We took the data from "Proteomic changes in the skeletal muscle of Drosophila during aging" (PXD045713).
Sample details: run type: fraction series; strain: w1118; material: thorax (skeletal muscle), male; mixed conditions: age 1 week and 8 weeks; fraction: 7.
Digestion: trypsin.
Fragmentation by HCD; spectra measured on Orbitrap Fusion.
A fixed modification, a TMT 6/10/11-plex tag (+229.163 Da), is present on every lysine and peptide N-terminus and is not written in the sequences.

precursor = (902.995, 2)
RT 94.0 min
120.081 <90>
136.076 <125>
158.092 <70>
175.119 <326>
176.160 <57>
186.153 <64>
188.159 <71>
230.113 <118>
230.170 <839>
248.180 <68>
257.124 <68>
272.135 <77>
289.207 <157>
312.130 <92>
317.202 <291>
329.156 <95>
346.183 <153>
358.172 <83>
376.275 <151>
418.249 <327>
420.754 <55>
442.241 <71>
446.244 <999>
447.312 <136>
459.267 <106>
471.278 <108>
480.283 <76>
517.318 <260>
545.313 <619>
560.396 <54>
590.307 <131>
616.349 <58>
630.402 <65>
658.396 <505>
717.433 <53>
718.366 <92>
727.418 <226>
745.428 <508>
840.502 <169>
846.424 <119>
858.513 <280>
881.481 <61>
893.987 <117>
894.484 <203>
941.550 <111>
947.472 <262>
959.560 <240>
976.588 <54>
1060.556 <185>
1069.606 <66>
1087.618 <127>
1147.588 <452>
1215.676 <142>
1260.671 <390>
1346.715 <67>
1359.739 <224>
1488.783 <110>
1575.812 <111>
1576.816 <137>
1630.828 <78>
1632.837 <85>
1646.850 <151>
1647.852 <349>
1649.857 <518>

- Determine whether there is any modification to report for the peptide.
  No reportable modification.

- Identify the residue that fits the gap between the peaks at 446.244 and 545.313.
  That is a gap of 99.069, so it matches valine (V) (residue mass 99.068).

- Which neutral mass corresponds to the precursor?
  In daltons, 1803.975, from (m/z − 1.00728) × 2.

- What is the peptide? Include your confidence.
  SEVLSLTQQMIGNR (0.99)

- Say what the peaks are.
  m/z 446.244: b2
m/z 230.170: tag ion
m/z 545.313: b3
m/z 745.428: b5
m/z 658.396: b4
m/z 1147.588: y10
m/z 1260.671: y11
m/z 418.249: a2
m/z 175.119: y1
m/z 317.202: b1
m/z 858.513: b6
m/z 947.472: y8
m/z 517.318: a3
m/z 959.560: b7
m/z 727.418: b5-18
m/z 1359.739: y12
m/z 894.484: parent-17^2
m/z 1060.556: y9
m/z 840.502: b6-18
m/z 289.207: a1
m/z 346.183: y3
m/z 1215.676: b9
m/z 590.307: y5
m/z 1087.618: b8
m/z 846.424: y7
m/z 230.113: internal-TQ
m/z 893.987: parent-18^2
m/z 941.550: b7-18
m/z 1488.783: y13
m/z 459.267: y4
m/z 329.156: y3-17
m/z 718.366: y6
m/z 358.172: internal-TQQ
m/z 272.135: y2-17
m/z 442.241: y4-17
m/z 158.092: y1-17
m/z 257.124: internal-QQ
m/z 1346.715: b10
m/z 1069.606: b8-18
m/z 630.402: a4
m/z 717.433: a5

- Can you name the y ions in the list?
  y1, y3, y4, y5, y6, y7, y8, y9, y10, y11, y12 and y13.

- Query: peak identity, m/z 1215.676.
  m/z 1215.676: b9, the first 9 residues (SEVLSLTQQ), charge 1+.

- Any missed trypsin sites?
  No.